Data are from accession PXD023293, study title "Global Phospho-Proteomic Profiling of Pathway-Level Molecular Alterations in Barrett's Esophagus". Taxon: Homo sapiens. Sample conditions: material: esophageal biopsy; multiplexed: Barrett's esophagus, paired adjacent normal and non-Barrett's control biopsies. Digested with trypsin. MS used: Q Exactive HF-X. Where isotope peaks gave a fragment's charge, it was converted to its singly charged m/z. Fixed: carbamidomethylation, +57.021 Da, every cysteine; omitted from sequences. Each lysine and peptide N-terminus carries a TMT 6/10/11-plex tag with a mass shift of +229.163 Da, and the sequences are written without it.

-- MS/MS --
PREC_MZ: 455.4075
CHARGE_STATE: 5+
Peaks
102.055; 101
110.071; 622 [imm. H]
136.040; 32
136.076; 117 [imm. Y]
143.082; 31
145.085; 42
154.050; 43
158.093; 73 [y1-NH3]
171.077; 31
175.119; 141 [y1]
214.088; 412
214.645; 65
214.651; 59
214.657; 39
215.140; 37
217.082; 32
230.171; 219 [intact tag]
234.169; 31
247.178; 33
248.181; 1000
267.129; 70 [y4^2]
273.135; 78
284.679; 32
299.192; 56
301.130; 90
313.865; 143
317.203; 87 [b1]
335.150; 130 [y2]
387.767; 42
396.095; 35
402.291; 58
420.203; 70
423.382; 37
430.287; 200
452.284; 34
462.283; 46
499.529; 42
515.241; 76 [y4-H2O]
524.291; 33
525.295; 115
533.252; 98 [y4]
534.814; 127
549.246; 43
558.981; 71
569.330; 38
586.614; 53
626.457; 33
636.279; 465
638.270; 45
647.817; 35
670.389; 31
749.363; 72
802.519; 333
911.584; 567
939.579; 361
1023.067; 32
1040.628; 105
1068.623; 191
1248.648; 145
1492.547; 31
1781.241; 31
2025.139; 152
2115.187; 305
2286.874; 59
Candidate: SM[+15.9949]TYHYHVSTCQPTCR
ID confidence: 0.90
PTMs: oxidation on M2 | Elemental formula: C92[13C]4H146N27[15N]O30S3 | Intensity explained: 20% | Organism: Homo sapiens | Measured neutral mass: 2272.001 Da | Order not shown by the fragments: M2-Q12, P13-T14